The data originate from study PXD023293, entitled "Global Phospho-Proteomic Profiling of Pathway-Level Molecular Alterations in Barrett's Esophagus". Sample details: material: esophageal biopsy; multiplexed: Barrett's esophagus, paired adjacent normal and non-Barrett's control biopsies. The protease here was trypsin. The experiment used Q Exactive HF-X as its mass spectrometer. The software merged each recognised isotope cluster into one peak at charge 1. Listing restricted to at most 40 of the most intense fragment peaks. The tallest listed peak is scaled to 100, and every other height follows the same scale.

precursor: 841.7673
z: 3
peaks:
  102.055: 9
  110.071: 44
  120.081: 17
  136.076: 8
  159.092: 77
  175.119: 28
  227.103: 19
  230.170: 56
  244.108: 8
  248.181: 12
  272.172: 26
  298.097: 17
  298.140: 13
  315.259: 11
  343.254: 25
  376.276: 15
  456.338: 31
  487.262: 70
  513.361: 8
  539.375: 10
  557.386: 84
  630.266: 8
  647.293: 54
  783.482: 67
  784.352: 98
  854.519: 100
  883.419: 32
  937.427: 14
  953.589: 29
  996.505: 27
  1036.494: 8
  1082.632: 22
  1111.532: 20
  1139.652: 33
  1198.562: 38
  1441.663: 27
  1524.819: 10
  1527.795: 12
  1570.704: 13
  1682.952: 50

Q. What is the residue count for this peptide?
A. Length: 20 residues.

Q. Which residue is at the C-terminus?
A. That is arginine (R).

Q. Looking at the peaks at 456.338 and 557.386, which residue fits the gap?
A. The gap comes to 101.048. The residue that fits is threonine (T), residue mass 101.048.

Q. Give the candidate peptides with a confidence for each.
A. [+229.1629]-LLTPEAVEGWSDLVHC[+57.0215]PSQR 0.99

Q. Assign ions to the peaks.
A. 102.06 is immonium E, 110.07 is immonium H, 159.09 is immonium W, 175.12 is y1, 227.10 is internal PE, 230.17 is tag ion, 244.11 is internal GW, 298.10 is internal HC[+57.0215], 298.14 is internal PEA, 315.26 is a1, 343.25 is b1, 456.34 is b2, 487.26 is y4, 539.38 is b3-H2O, 557.39 is b3, 630.27 is y5-NH3, 647.29 is y5, 783.48 is b5, 784.35 is y6, 854.52 is b6, 883.42 is y7, 953.59 is b7, 996.51 is y8, 1082.63 is b8, 1111.53 is y9, 1139.65 is b9, 1198.56 is y10, 1441.66 is y12, 1527.80 is b12, 1570.70 is y13

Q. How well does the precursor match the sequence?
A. Calculation gives m/z 841.7670, hence an error of +0.4 ppm.

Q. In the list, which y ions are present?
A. y1, y4, y5, y6, y7, y8, y9, y10, y12 and y13.

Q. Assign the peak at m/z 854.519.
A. m/z 854.519, ion b6, the first 6 residues (LLTPEA), charge 1+.

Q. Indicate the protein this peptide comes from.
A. Divergent protein kinase domain 2A (DIPK2A, Q8NDZ4), residues 155 to 174.